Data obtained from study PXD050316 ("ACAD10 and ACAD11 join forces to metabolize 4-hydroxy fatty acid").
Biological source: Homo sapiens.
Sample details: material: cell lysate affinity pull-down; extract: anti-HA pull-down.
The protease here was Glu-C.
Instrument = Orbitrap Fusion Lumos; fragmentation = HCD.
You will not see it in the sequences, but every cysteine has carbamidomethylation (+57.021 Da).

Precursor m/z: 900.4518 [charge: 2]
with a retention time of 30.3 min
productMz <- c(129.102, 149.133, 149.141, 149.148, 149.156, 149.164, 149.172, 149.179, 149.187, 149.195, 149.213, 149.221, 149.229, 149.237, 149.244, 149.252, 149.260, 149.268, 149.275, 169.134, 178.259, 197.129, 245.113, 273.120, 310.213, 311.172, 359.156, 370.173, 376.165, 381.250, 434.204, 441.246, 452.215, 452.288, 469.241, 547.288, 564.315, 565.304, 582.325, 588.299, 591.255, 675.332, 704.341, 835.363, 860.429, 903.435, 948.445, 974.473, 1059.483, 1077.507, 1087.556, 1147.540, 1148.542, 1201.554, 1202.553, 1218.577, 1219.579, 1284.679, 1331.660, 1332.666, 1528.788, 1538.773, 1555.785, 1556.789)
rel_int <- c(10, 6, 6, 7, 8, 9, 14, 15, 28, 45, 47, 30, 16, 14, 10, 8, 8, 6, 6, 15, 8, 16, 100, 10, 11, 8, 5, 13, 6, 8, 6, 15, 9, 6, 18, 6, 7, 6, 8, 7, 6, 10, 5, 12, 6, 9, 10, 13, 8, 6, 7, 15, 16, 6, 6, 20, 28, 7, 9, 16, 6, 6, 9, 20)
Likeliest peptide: ASNPVIAAQLCSKTNPE (confident)
Modified residues: only the fixed ones
Chemical formula: C75H126N22O27S
Theoretical neutral mass: 1798.8883 Da
Explained intensity: 47%
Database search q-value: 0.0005
From protein: Band 4.1-like protein 4B (EPB41L4B, Q9H329)
Protein positions: 427-443
Organism: Homo sapiens
Order taken from the database: A1-N3, A8-Q9, K13-T14, P16-E17
Assigned peaks: y2 (245.113), b3 (273.120), int. PVI (310.213), int. NPV (311.172), y3 (359.156), b4 (370.173), int. CSK (376.165), int. PVIA (381.250), a5 (441.246), b5-17 (452.215), int. PVIAA (452.288), b5 (469.241), b6-18 (564.315), b6-17 (565.304), b6 (582.325), y5 (588.299), y6 (675.332), y7 (835.363), y8 (948.445), y9-17 (1059.483), y10 (1147.540), y10 13C (1148.542), y11-17 (1201.554), y11-17 13C (1202.553), y11 (1218.577), y11 13C (1219.579), y12 (1331.660), b15-17 (1538.773), b15 (1555.785)